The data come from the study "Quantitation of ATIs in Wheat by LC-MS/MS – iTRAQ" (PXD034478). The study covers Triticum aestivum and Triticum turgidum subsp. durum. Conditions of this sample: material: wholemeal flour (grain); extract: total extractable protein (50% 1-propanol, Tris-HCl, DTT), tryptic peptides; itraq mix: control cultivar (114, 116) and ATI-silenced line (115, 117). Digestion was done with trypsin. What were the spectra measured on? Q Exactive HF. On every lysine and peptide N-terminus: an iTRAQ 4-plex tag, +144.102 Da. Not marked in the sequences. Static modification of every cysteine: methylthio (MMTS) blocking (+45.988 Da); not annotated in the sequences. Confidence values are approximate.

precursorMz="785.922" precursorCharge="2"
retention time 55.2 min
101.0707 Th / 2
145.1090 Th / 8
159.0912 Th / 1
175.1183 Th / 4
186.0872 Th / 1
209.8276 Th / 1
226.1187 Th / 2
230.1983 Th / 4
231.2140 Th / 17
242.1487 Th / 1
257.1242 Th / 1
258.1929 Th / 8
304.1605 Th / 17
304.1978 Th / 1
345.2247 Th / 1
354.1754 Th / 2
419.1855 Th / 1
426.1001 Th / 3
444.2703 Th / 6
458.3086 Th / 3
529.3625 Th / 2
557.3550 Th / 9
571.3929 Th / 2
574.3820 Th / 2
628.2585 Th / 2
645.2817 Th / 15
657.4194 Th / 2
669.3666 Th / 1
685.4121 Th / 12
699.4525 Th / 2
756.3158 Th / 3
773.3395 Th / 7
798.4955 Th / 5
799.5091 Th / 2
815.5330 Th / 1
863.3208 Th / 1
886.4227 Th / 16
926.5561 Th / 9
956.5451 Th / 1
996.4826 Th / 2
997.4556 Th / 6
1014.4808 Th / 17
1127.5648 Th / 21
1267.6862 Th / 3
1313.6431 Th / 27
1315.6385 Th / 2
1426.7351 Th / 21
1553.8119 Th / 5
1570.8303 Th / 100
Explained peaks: precursor 1570.8303 | y10 1313.6431 | y9 1127.5648 | y2 304.1605 | y8 1014.4808 | y7 886.4227 | y5 645.2817 | b4 685.4121 | b6 926.5561 | b3 557.3550 | b1 258.1929 | cleaved tag 145.1090 | y6 773.3395 | b2 444.2703 | y8-NH3 997.4556 | b5 798.4955 | y1 175.1183 | a1 230.1983 | y6-NH3 756.3158 | b9 1267.6862 | imm(Q) 101.0707 | y5-NH3 628.2585 | a4 657.4194 | a3 529.3625 | int. QP 226.1187 | int. LQ 242.1487 | y3 419.1855 | imm(W) 159.0912
Suggested sequence: LWLQLQPEDER - very high
Modified residues: only the fixed ones
Chemical formula: C68[13C]3H111N18[15N]O21
Share of listed intensity explained: 81%
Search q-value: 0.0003
Stretches of unproven order: P7-E8